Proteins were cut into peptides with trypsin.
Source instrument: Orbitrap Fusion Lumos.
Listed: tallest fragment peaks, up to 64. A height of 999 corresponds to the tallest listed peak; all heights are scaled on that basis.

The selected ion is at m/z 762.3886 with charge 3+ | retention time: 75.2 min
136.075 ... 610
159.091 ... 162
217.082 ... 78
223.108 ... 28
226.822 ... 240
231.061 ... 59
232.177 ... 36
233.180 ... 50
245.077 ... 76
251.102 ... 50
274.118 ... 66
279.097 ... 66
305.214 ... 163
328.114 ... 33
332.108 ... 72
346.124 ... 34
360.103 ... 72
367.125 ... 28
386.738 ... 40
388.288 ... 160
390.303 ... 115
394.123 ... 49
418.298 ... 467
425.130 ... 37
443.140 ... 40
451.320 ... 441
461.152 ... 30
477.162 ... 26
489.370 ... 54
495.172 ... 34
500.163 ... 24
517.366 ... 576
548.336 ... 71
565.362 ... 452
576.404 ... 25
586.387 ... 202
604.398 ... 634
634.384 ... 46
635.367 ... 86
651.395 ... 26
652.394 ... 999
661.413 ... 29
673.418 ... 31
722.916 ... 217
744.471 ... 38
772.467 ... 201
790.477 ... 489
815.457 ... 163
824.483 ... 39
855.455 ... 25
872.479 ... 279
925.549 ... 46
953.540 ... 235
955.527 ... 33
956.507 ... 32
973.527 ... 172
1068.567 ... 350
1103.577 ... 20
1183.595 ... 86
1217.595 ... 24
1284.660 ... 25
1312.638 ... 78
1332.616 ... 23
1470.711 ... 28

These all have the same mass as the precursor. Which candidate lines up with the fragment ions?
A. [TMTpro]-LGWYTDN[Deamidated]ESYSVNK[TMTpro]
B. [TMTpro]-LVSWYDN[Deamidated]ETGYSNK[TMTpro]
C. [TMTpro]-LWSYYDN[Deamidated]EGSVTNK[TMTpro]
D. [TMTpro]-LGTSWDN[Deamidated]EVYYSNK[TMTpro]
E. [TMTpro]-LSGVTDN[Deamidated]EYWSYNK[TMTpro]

B = [TMTpro]-LVSWYDN[Deamidated]ETGYSNK[TMTpro].

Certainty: very strong, 99%
Labelled peaks: 451.32 (y1) | 565.36 (y2) | 652.39 (y3) | 815.46 (y4) | 872.48 (y5) | 973.53 (y6) | 1217.60 (y8) | 1332.62 (y9) | 418.30 (b1) | 517.37 (b2) | 604.40 (b3) | 790.48 (b4) | 953.54 (b5) | 1068.57 (b6) | 1183.60 (b7) | 1312.64 (b8) | 1470.71 (b10) | 548.34 (y2-NH3) | 634.38 (y3-H2O) | 635.37 (y3-NH3) | 855.46 (y5-NH3) | 956.51 (y6-NH3) | 586.39 (b3-H2O) | 772.47 (b4-H2O) | 390.30 (a1) | 489.37 (a2) | 576.40 (a3) | 925.55 (a5) | 217.08 (internal-N[Deamidated]E-CO) | 223.11 (internal-YS-CO) | 231.06 (internal-DN[Deamidated]) | 245.08 (internal-N[Deamidated]E) | 251.10 (internal-YS) | 274.12 (internal-SW) | 279.10 (internal-YD) | 328.11 (internal-N[Deamidated]ET-H2O) | 346.12 (internal-N[Deamidated]ET) | 360.10 (internal-DN[Deamidated]E) | 394.12 (internal-YDN[Deamidated]) | 461.15 (internal-DN[Deamidated]ET) | 136.08 (imm(Y)) | 159.09 (imm(W)) | 305.21 (whole tag)